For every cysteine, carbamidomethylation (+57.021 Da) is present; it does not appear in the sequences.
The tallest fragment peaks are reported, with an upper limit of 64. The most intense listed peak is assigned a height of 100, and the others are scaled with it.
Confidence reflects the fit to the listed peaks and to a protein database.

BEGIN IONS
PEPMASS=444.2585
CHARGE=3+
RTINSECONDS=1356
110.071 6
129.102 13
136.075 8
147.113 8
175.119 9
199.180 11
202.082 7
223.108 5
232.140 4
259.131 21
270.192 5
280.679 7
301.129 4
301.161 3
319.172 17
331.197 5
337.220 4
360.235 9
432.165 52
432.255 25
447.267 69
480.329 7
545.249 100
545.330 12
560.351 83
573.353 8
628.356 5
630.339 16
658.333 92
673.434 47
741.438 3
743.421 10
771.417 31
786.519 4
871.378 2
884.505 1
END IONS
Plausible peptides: {"RCDIIIISGRK": "high, 99%"}
Modifications: only the fixed ones | Explained intensity: 77% | Bonds covered: 7 of 10 | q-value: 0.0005 | Taxon: Homo sapiens | Neutral mass: 1329.754 Da
What each peak is:
147.11,y1
360.24,y3
447.27,y4
560.35,y5
280.68,y5(2+)
673.43,y6
337.22,y6(2+)
786.52,y7
432.17,b3
545.25,b4
658.33,b5
771.42,b6
884.51,b7
129.10,y1-H2O
630.34,a5
743.42,a6
301.16,int. SGR

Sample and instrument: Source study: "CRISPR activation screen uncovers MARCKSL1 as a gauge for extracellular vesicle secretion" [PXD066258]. The sample was sourced from Homo sapiens. The study asks how cells balance plasma membrane budding and late endosome fusion in extracellular vesicle release, following up a CRISPRa screen that identified MARCKSL1 as a regulator of CD63 surface display. These runs are gel bands from TurboID proximity biotinylation pull-downs used to find MARCKSL1 interaction partners in human cells. TurboID streptavidin pull-down gel bands; reduction, alkylation, in-gel trypsin digestion. Protein cleavage by trypsin. MS/MS fragmentation: HCD.